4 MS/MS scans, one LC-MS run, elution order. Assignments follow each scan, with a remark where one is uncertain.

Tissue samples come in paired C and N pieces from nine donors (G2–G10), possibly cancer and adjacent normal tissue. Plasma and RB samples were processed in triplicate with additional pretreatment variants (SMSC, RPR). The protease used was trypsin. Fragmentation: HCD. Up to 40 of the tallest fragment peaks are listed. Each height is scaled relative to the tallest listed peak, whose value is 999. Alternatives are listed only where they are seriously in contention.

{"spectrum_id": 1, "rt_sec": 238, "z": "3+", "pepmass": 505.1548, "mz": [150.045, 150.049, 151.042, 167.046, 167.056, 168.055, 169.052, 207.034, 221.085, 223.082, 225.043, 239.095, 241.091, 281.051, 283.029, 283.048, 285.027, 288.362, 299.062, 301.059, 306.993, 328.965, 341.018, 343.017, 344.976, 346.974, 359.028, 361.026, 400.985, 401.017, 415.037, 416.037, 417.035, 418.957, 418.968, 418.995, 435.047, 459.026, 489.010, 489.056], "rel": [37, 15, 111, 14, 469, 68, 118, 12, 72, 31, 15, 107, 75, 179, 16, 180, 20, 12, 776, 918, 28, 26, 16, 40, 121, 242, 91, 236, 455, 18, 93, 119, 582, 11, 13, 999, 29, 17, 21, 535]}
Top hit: unknown

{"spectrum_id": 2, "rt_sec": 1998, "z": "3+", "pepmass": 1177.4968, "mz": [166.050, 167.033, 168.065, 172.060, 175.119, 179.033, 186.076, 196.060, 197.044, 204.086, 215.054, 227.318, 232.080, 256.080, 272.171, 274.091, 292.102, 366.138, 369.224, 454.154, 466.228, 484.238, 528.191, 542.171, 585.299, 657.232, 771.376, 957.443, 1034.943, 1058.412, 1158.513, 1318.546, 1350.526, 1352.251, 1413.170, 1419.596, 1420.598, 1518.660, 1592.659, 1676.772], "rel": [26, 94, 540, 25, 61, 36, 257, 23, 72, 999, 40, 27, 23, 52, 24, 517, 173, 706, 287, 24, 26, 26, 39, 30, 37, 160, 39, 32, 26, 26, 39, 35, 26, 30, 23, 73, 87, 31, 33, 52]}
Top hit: VEYQC[Carbamidomethyl]QSYYELQGSNYVTC[Carbamidomethyl]SNGEWSEPPR
Match probability: 90%
Alternatives: nothing close
Error: -4.0 ppm | Explained intensity: 16%
Marked peaks: {"175.119": "y1", "272.171": "y2", "369.224": "y3", "585.299": "y5", "771.376": "y6", "957.443": "y8", "1058.412": "b8", "1158.513": "y10", "1318.546": "y11", "1350.526": "b10", "1419.596": "y12", "1420.598": "y12 iso1", "1518.660": "y13"}

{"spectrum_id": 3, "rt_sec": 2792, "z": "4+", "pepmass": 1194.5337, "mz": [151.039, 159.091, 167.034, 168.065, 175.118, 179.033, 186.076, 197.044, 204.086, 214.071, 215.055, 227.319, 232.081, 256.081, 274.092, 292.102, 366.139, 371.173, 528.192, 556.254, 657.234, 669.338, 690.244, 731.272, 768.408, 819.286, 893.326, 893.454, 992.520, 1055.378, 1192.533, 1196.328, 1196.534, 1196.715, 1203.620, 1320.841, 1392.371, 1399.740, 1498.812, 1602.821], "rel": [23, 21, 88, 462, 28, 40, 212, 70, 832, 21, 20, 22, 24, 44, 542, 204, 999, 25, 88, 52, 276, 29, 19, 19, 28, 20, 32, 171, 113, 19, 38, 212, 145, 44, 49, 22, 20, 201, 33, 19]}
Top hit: no peptide assigned

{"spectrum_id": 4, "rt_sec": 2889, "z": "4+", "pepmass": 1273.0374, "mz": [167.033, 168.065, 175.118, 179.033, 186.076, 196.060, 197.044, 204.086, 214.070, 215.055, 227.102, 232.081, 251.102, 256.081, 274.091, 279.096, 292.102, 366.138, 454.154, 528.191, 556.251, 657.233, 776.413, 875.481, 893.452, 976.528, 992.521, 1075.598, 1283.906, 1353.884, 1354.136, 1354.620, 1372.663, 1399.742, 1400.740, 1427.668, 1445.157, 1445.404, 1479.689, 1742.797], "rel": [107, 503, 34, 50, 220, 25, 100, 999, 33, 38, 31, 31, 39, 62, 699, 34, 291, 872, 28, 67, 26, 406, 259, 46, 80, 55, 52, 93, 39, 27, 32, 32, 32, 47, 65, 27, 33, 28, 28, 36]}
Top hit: no confident match